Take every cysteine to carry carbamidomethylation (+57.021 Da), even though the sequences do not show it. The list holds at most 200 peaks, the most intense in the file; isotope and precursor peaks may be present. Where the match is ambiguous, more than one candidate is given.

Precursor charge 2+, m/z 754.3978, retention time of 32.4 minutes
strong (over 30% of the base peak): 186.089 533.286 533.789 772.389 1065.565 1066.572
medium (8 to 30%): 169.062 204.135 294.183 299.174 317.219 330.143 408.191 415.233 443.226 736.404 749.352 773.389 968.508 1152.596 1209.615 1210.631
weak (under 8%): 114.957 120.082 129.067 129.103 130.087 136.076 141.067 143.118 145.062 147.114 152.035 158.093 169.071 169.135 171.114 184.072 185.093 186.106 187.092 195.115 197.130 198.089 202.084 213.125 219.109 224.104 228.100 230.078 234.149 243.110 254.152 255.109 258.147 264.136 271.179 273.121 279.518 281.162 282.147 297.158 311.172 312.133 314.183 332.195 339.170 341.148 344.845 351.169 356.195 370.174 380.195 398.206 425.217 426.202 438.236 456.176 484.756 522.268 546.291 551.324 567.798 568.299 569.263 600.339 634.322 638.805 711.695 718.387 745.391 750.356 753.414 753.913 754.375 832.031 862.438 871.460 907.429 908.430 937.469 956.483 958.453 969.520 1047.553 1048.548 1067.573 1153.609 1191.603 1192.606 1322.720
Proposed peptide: GQIGSPPVPENDIGK (prob. 99%)
Elemental formula: C65H106N18O23 | Mass error: +8.8 ppm | Share of listed intensity explained: 79% | Bonds covered: 11 of 14 | Protein's organism: Homo sapiens | Order not fixed by the main ion series: G1-Q2, P9-E10, N11-D12
Fragment matches: y1 (147.114) | y2 (204.135) | y3 (317.219) | y5 (546.291) | y7 (772.389) | y8 (871.460) | y9 (968.508) | y9^2 (484.756) | y10 (1065.565) | y10^2 (533.286) | y11 (1152.596) | y12 (1209.615) | b2 (186.089) | b3 (299.174) | b4 (356.195) | b5 (443.226) | b8 (736.404) | y1-H2O (129.103) | y1-NH3 (130.087) | y10-H2O (1047.553) | y11-H2O^2 (567.798) | y12-H2O (1191.603) | b2-NH3 (169.062) | b3-H2O (281.162) | b3-NH3 (282.147) | b4-NH3 (339.170) | b5-H2O (425.217) | b5-NH3 (426.202) | b6-H2O (522.268) | b8-H2O (718.387) | a2 (158.093) | a3 (271.179) | a5 (415.233) | prec-H2O^2 (745.391) | internal IG-CO (143.118) | internal GS (145.062) | internal PV-CO (169.135) | internal IG (171.114) | internal SP (185.093) | internal PP (195.115) | internal PV (197.130) | internal ND-CO (202.084) | internal ND (230.078) | internal IGS (258.147) | internal PPV (294.183) | internal PEN (341.148) | internal PEND (456.176) | internal PENDI (569.263) | internal PPVPEN (634.322) | b2 isotope (187.092) | y10^2 isotope (533.789) | y11-H2O^2 isotope (568.299) | y7 isotope (773.389) | y10-H2O isotope (1048.548) | y10 isotope (1066.572) | y10 2nd isotope (1067.573) | y11 isotope (1153.609) | y12-H2O isotope (1192.606)

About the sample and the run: Organism(s): Homo sapiens. Note that fragmentation was by HCD.